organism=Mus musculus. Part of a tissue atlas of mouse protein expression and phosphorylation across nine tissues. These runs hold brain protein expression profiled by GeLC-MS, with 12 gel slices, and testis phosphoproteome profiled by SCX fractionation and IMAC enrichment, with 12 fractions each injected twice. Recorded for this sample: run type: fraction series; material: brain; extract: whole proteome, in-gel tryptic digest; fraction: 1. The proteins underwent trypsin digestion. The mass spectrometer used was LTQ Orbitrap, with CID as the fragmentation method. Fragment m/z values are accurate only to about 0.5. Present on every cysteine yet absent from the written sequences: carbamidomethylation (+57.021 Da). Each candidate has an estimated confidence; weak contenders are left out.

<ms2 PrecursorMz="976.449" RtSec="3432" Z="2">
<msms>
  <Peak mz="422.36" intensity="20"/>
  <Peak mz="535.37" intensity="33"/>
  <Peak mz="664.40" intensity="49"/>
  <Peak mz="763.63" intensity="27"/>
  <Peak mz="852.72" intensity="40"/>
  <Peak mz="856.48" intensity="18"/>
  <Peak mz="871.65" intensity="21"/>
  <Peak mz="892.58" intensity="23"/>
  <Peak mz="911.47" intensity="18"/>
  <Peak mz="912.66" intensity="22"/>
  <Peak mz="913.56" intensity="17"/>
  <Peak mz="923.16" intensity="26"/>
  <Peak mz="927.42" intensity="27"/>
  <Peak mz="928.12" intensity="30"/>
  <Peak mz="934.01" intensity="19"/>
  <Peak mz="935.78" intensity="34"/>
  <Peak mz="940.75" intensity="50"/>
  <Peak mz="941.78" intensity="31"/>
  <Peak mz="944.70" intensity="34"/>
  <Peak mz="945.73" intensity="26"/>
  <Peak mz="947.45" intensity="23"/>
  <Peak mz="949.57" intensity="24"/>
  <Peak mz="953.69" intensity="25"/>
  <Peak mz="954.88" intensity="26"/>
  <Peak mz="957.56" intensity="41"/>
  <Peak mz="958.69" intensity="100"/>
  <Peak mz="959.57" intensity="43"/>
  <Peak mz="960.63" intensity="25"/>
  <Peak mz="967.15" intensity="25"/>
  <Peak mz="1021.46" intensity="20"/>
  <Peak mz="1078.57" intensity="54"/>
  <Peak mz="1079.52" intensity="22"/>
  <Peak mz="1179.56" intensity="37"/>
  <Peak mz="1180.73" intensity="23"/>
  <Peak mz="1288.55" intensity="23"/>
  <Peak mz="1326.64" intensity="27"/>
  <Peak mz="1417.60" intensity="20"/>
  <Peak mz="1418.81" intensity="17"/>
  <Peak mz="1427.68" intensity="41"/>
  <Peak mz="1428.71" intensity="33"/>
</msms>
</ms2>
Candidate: FTYLTM(ox)TGEEVELCSR
Estimated confidence: 90%
Alternative assignments: n/a
Modified residues: oxidation on M6
Monoisotopic mass: 1950.8703 Da
Intensity explained: 42%
Cleavages seen: 11 of 15
Protein: HECT domain E3 ubiquitin protein ligase 4 (Hectd4, E9Q2E4)
Protein positions: 4212-4227
Taxon: Mus musculus
Neutral mass: 1950.883 Da
Order not shown by the fragments: F1-T2, Y3-L4, C14-R16
Peak labels: 422.36 y3, 535.37 y4, 664.40 y5, 763.63 y6, 852.72 y14²⁺, 856.48 b7-H2O, 892.58 y7, 1021.46 y8, 1078.57 y9, 1079.52 y9 isotope, 1179.56 y10, 1180.73 y10 isotope, 1288.55 b11, 1326.64 y11, 1417.60 b12, 1427.68 y12, 1428.71 y12 isotope